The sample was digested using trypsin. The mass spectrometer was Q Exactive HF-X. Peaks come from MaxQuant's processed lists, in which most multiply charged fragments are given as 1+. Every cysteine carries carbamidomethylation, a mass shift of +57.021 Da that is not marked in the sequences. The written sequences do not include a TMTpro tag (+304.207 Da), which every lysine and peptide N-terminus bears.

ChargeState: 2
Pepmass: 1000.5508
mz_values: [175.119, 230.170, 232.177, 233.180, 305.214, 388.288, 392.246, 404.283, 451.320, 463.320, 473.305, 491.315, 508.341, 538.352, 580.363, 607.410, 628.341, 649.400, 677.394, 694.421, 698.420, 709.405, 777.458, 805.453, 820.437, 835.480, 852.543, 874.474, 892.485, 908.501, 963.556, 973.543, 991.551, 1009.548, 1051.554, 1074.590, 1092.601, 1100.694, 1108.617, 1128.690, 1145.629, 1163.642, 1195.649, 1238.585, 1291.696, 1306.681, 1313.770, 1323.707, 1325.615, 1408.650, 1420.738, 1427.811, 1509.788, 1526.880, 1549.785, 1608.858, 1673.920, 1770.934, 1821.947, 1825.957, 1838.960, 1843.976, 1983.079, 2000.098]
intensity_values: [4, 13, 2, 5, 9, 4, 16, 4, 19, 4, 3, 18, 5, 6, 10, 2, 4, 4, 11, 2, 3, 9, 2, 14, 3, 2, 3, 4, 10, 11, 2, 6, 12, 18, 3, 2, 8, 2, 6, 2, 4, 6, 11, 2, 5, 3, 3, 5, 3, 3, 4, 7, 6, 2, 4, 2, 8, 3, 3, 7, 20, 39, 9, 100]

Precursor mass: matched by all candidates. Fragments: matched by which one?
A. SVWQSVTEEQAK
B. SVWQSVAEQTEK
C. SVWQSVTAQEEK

C, sequence SVWQSVTAQEEK.

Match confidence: near certain, 99%
Fragment matches: 451.320 y1 +K, 580.363 y2 +E, 709.405 y3 +E, 908.501 y5 +AQ, 1009.548 y6 +T, 1108.617 y7 +V, 1195.649 y8 +S, 1323.707 y9 +Q, 1509.788 y10 +W, 1608.858 y11 +V, 392.246 b1 +S, 491.315 b2 +V, 677.394 b3 +W, 805.453 b4 +Q, 892.485 b5 +S, 991.551 b6 +V, 1092.601 b7 +T, 1163.642 b8 +A, 1291.696 b9 +Q, 1420.738 b10 +E, 1549.785 b11 +E, 820.437 y4-17, 1306.681 y9-17, 473.305 b2-18, 874.474 b5-18, 973.543 b6-18, 1074.590 b7-18, 1145.629 b8-18, 463.320 a2, 649.400 a3, 777.458 a4, 963.556 a6, 2000.098 precursor, 305.214 intact tag